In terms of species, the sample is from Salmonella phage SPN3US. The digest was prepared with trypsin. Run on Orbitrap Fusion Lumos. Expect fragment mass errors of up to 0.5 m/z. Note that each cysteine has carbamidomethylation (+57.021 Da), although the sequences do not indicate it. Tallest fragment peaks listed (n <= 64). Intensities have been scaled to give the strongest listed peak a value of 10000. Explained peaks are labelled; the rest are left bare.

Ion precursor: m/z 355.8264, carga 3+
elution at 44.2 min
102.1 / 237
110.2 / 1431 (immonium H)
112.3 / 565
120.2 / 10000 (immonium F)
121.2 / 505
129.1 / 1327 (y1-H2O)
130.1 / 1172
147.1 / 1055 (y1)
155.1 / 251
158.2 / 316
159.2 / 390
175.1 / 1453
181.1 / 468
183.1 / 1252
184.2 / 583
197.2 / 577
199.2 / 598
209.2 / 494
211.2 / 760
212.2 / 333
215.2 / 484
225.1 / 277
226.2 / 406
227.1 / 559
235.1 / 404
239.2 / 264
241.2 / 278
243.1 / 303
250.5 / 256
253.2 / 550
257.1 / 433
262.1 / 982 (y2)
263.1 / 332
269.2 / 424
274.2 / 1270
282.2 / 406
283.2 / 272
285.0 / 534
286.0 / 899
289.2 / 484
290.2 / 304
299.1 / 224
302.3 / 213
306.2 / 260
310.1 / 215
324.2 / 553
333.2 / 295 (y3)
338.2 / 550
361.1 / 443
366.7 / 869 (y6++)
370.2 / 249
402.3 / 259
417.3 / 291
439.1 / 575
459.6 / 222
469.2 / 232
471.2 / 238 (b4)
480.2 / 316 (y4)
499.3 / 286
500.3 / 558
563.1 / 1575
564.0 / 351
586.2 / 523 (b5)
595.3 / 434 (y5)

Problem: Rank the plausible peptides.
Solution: FDAHDFADK, probability 0.99

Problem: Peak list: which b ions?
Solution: b4 and b5.

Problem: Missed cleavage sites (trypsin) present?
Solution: No, none.